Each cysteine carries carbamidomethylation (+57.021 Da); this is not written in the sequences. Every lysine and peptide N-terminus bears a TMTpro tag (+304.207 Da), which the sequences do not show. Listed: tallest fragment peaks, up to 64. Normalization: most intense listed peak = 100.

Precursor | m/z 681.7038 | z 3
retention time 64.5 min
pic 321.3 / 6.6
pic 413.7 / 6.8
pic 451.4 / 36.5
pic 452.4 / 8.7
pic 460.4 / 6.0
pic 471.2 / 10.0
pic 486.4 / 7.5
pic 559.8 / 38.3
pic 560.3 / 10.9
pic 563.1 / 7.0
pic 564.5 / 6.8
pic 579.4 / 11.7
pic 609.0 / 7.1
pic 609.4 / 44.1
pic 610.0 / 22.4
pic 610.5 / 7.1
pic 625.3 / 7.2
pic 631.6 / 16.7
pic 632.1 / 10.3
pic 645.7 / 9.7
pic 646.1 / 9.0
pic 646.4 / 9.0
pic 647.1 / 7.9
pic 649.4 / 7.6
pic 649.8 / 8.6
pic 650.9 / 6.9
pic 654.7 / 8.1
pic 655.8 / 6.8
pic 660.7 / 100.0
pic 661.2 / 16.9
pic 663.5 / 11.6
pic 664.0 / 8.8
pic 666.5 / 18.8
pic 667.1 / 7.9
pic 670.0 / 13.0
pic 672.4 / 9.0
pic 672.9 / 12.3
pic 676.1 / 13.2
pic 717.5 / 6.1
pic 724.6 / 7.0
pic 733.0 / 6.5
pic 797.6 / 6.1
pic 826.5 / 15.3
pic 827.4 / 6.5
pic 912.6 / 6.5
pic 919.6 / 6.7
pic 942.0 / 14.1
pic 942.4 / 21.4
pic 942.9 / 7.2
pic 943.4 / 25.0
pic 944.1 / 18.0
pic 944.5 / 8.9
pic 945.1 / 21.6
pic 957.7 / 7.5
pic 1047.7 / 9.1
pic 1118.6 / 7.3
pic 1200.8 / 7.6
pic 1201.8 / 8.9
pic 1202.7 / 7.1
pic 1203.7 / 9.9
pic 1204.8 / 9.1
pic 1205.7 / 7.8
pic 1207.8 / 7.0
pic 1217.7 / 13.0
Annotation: y_1 at 451.4, y_1 M+1 at 452.4, b_6^2 at 460.4, b_8^2 at 559.8, y_7^2 at 563.1, y_2 at 579.4, b_9^2 at 609.4, y_3-NH3 at 649.4, y_3 at 666.5, y_9^2 at 670.0, precursor-H2O^3 at 676.1, b_11^2 at 733.0, y_4 at 826.5, y_4 M+1 at 827.4, b_6 at 919.6, b_7 at 1047.7, b_8 at 1118.6, b_9 at 1217.7
Suggested sequence: ESLADVQAVCSQK
ID confidence: 99%
Calculated mass: 2042.0963 Da; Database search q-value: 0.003; Protein match: Ribonuclease pancreatic (RNASE1, P61823); Position in protein: 75-87; Measured neutral mass: 2042.090 Da; Peptide ends: one end was not made by the enzyme

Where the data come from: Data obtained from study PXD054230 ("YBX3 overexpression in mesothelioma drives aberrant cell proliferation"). The biological material was derived from Homo sapiens. The study examines changes in RNA-binding proteins in malignant pleural mesothelioma using orthogonal organic phase separation (OOPS). Interfaces (RNA-bound proteins) and inputs (total proteome) of three patient-derived mesothelioma cell lines and healthy primary control cells grown under standard conditions were TMT-multiplexed and analysed, with each deposited result covering all cell lines. Conditions of this sample: material: cultured cells; extract: OOPS interface (RNA-bound proteins); mixed conditions: mesothelioma patient-derived cell lines 7T, 8T, 13T and healthy primary control cells. Digestion of the proteins employed trypsin. Instrument: Orbitrap Fusion Lumos, CID. Fragment tolerance: 0.5 m/z.